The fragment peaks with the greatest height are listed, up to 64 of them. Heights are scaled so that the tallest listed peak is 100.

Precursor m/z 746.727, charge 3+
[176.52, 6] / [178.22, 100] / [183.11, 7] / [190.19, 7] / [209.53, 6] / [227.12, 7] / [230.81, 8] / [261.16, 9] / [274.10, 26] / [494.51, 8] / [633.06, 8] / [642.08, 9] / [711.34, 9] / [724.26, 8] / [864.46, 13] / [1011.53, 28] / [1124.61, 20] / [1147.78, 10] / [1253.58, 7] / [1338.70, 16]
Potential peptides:
#1 SGEVTLAEIDVIFK(gg)DFVNK: fairly high
Matched intensity: 36%
Protein match: E3 ubiquitin-protein ligase RNF213 (RNF213, Q63HN8)
Position in protein: 1295-1313
Taxon: Homo sapiens
Precursor neutral mass: 2237.159 Da
Fragment matches: 261.16 y2+, 274.10 b3+, 864.46 y6+, 1011.53 y7+, 1124.61 y8+, 1338.70 y10+

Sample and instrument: Taxonomy: Homo sapiens. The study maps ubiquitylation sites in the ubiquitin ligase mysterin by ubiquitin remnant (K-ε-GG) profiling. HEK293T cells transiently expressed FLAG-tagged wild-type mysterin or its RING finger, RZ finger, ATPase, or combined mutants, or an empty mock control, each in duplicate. Sample details: strain: HEK293T; material: cells; genotype: mysterin ATPase mutant (K2426A/K2775A) overexpression; extract: K-ε-GG ubiquitin remnant peptide enrichment. The peptides result from digestion with trypsin. MS instrument: Orbitrap Fusion Lumos | fragmentation: HCD.